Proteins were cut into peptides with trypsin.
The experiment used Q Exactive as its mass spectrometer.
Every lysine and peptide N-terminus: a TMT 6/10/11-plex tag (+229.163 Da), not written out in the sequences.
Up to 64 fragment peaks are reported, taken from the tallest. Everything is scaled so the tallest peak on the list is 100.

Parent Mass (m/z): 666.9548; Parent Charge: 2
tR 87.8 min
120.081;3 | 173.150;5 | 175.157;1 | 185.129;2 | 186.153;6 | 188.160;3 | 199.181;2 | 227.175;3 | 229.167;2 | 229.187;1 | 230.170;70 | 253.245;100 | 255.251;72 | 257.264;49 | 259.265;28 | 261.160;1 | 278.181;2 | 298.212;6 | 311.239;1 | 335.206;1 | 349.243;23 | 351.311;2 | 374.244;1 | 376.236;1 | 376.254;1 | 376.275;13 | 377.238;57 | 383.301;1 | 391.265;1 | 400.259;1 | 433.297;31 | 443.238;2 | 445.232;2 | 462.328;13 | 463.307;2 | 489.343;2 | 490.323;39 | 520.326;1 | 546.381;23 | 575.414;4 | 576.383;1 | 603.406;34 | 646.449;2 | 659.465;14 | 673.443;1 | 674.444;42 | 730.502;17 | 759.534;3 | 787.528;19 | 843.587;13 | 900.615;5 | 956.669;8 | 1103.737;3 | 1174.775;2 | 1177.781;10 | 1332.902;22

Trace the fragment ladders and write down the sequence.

The neutral mass of the precursor (m/z 666.9548, 2+) is 1331.895 Da.

y series from the C-terminal end, starting value H2O + H+ (19.018):
y1 376.275: +357.257 = K(+229.16)
y2 433.297: +57.022 = G
y3 546.381: +113.084 = L/I
y4 659.465: +113.084 = L/I
y5 730.502: +71.037 = A
y6 843.587: +113.085 = L/I
y7 956.669: +113.082 = L/I
What remains between the final y ion and the whole peptide (MH+)? 376.23 = F with the terminal +229.16

Reading the b ions from the N-terminus, with a proton (1.007) as the start:
b1 377.238: +376.231 = F with the terminal +229.16
b2 490.323: +113.085 = L/I
b3 603.406: +113.083 = L/I
b4 674.444: +71.038 = A
b5 787.528: +113.084 = L/I
b6 900.615: +113.087 = L/I
What is left from the last b ion to MH+ less water: 414.28 = perhaps G + K(+229.16) (order unknown)

The peptide in the match is FILALLGK, at 1331.895 Da by calculation. The ladders do not distinguish L from I.

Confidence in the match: 0.99
Peak identities: imm F (120.081) | int(LA) (185.129) | int(IL-CO) (199.181) | int(IL) (227.175) | cleaved tag (230.170) | int(ILA) (298.212) | a1 (349.243) | y1 (376.275) | b1 (377.238) | y2 (433.297) | a2 (462.328) | b2 (490.323) | y3 (546.381) | a3 (575.414) | b3 (603.406) | a4 (646.449) | y4 (659.465) | b4 (674.444) | y5 (730.502) | a5 (759.534) | b5 (787.528) | y6 (843.587) | b6 (900.615) | y7 (956.669) | p (1332.902)